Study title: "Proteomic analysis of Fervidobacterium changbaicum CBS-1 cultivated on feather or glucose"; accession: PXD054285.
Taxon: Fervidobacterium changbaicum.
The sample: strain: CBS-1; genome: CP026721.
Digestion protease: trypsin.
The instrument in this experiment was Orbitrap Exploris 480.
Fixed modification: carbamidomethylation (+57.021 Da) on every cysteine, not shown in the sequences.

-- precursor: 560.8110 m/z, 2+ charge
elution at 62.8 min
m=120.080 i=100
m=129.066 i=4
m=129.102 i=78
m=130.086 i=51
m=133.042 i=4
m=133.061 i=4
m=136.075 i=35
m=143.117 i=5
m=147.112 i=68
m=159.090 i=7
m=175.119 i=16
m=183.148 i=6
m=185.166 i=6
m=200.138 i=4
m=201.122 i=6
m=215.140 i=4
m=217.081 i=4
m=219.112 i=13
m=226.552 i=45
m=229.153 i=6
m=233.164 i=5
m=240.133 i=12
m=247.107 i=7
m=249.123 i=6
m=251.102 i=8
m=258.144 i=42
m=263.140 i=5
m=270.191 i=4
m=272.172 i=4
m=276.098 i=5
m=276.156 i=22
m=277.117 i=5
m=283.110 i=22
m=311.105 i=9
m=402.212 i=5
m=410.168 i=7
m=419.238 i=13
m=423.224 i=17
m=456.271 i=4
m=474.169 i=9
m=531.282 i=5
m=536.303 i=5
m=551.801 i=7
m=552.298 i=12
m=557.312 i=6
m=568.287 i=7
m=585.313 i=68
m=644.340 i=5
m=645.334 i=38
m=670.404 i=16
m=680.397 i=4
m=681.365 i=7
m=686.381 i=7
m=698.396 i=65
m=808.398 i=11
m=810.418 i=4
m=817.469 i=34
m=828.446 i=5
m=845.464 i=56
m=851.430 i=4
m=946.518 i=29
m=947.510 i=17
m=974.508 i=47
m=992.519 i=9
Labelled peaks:
mz,ion
147.11,y(1)
276.16,y(2)
423.22,y(3)
536.30,y(4)
851.43,y(6)
270.19,b(2)
456.27,b(3)
585.31,b(4)
698.40,b(5)
845.46,b(6)
974.51,b(7)
129.10,y(1)-H2O
130.09,y(1)-NH3
258.14,y(2)-H2O
568.29,b(4)-NH3
681.37,b(5)-NH3
828.45,b(6)-NH3
670.40,a(5)
817.47,a(6)
946.52,a(7)
551.80,precursor-H2O^2
552.30,precursor-NH3^2
249.12,int. FE-CO
277.12,int. FE
120.08,imm F
159.09,imm W
Shortlist:
  RIWEIFEK 99%
Molecular formula: C54H81N13O13
Calculated monoisotopic mass: 1119.6077 Da
Precursor error: -0.2 ppm
Share of listed intensity explained: 67%
Bond coverage: 6 of 7
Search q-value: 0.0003
Protein: ABC transporter substrate-binding protein (CBS1_02645, A0ABX5QQT9)
Residues: 519-526
Protein's organism: Fervidobacterium changbaicum
Observed mass: 1119.607 Da
Apparently also in the isolation window: M[Oxidation]YYPEPFR (2+), giving y(1) 175.12, b(2) 311.11, y(3) 419.24, b(3) 474.17, y(5) 645.33, y(6) 808.40